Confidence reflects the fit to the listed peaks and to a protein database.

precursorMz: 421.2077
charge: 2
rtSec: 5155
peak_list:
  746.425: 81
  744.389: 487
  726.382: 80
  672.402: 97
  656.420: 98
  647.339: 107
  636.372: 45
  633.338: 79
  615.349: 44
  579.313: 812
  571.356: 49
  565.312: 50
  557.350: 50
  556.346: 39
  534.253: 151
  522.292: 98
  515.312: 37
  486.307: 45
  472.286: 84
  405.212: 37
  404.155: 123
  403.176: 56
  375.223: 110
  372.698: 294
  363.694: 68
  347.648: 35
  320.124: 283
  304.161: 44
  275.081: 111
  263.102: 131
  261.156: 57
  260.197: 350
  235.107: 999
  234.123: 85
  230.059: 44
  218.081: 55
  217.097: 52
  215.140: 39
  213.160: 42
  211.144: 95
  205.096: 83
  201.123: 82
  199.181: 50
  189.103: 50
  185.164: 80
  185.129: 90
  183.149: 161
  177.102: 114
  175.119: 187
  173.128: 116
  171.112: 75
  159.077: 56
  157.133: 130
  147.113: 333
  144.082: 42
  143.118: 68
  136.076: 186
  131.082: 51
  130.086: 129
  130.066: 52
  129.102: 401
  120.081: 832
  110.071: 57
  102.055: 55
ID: N(+0.98)FGFDLK
Certainty: very strong
Precursor error: -1.1 ppm
Source protein: Bifunctional purine biosynthesis protein PurH (purH, A0A415A727)
Location: 441-447
Organism: Bacteroides intestinalis
Precursor neutral mass: 840.401 Da
Matched peaks: y1 at 147.113, y2 at 260.197, y3 at 375.223, y4 at 522.292, y5 at 579.313, y6 at 726.382, y6^2+ at 363.694, b2 at 263.102, b3 at 320.124, y1-H2O at 129.102, y1-NH3 at 130.086, a2 at 235.107, int. FG-CO at 177.102, int. FG at 205.096, imm(F) at 120.081

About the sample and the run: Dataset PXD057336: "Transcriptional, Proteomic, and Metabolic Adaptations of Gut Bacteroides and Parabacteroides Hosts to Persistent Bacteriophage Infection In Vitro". Peptides were produced with trypsin as the protease. How were the spectra acquired? On Orbitrap Exploris 480, using HCD.